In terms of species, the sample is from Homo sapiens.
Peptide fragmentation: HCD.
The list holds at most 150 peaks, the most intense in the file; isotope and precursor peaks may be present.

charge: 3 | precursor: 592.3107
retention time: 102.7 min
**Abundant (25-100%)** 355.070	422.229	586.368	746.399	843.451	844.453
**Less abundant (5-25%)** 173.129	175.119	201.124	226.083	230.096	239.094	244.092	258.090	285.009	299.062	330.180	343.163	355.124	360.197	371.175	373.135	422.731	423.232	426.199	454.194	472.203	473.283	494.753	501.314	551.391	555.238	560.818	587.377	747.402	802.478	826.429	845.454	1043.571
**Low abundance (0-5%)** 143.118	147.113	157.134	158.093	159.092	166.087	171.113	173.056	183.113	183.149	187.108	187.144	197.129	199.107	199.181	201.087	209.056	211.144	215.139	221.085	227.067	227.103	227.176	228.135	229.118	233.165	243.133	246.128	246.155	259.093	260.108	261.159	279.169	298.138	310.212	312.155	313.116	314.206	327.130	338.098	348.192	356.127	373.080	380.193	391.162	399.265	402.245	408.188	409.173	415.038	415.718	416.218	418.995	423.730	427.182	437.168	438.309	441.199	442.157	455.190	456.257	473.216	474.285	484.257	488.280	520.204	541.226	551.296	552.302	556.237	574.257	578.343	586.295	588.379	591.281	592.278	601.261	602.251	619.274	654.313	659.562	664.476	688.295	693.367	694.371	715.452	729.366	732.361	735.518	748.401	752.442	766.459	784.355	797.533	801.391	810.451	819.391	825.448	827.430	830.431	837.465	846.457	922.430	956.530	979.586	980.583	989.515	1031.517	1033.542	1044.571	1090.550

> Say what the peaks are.
y1-NH3 = 158.093, int LS-CO = 173.129, y1 = 175.119, int LS-H2O = 183.113, int LP-CO = 183.149, int IL-CO = 199.181, int LS = 201.124, int LP = 211.144, b2-H2O = 226.083, b2-NH3 = 227.067, int IL = 227.176, int LN = 228.135, int EV = 229.118, int PC(+57.02)-CO = 230.096, int FL-CO = 233.165, b2 = 244.092, y2 = 246.155, int PC(+57.02) = 258.090, int PC(+57.02) iso1 = 259.093, int FL = 261.159, int LSL = 314.206, int FLS-H2O = 330.180, int NEV = 343.163, int FLS = 348.192, b3-H2O = 355.124, b3-H2O iso1 = 356.127, y3 = 360.197, int LPC(+57.02) = 371.175, b3 = 373.135, y7 2+ = 422.229, y7 2+ iso1 = 422.731, y7 2+ iso2 = 423.232, y7 2+ iso3 = 423.730, b4-H2O = 454.194, y4-NH3 = 456.257, b4 = 472.203, y4 = 473.283, y4 iso1 = 474.285, int LPC(+57.02)I = 484.257, y5 = 586.368, y5 iso1 = 587.377, y5 iso2 = 588.379, a5 = 591.281, b5-H2O = 601.261, b5-NH3 = 602.251, b5 = 619.274, y6-NH3 = 729.366, b6 = 732.361, y6 = 746.399, y6 iso1 = 747.402, y6 iso2 = 748.401, b7-H2O = 801.391, b7 = 819.391, y7-NH3 = 826.429, y7-NH3 iso1 = 827.430, y7 = 843.451, y7 iso1 = 844.453, y7 iso2 = 845.454, y7 iso3 = 846.457, y8 = 956.530, y9 = 1043.571, y9 iso1 = 1044.571

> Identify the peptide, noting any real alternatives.
ENEVFLSLPC(+57.02)ILNAR (99%)